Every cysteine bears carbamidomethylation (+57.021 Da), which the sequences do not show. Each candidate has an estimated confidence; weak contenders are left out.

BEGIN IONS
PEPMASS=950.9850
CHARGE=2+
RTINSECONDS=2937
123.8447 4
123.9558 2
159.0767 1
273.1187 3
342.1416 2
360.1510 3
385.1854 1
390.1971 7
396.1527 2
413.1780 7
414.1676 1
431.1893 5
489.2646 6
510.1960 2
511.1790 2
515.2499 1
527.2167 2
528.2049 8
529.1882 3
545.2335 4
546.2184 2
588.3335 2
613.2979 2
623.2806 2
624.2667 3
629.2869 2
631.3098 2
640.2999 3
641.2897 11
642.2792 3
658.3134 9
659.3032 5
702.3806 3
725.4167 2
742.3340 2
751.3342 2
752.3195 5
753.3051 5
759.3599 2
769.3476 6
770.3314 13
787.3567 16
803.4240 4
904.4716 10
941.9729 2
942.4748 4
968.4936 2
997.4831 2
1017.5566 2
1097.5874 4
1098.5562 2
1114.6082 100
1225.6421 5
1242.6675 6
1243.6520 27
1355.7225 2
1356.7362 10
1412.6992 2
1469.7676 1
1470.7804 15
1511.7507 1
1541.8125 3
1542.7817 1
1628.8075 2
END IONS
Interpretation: SANSANLQ(+0.98)PITTNVVNEK, probability 0.99
PTMs: deamidation on Q8
Chemical formula: C79H133N23O31
Calculated mass: 1899.9538 Da
Protein match: Pre-mRNA-splicing factor cwf28 (cwf28, O43031)
Residues: 152-169
Protein's organism: Schizosaccharomyces pombe
Observed mass: 1899.955 Da
Labelled peaks:
* 390.1971 = y(3) +NEK
* 489.2646 = y(4) +V
* 588.3335 = y(5) +V
* 702.3806 = y(6) +N
* 803.4240 = y(7) +T
* 904.4716 = y(8) +T
* 1017.5566 = y(9) +I
* 1114.6082 = y(10) +P
* 1243.6520 = y(11) +Q(+0.98)
* 1356.7362 = y(12) +L
* 1470.7804 = y(13) +N
* 1541.8125 = y(14) +A
* 159.0767 = b(2) +SA
* 273.1187 = b(3) +N
* 360.1510 = b(4) +S
* 431.1893 = b(5) +A
* 545.2335 = b(6) +N
* 658.3134 = b(7) +L
* 787.3567 = b(8) +Q(+0.98)
* 1412.6992 = b(14)
* 1097.5874 = y(10)-17
* 1225.6421 = y(11)-18
* 342.1416 = b(4)-18
* 413.1780 = b(5)-18
* 527.2167 = b(6)-18
* 528.2049 = b(6)-17
* 640.2999 = b(7)-18
* 641.2897 = b(7)-17
* 769.3476 = b(8)-18
* 770.3314 = b(8)-17
* 759.3599 = a(8)
* 941.9729 = precursor-18^2+
* 942.4748 = precursor-17^2+

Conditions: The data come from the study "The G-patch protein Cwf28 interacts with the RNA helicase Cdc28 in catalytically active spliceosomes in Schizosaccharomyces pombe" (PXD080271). The sample was taken from Schizosaccharomyces pombe. Proteins were subjected to digestion with trypsin. Note that the data were acquired on LTQ Orbitrap Elite with HCD fragmentation.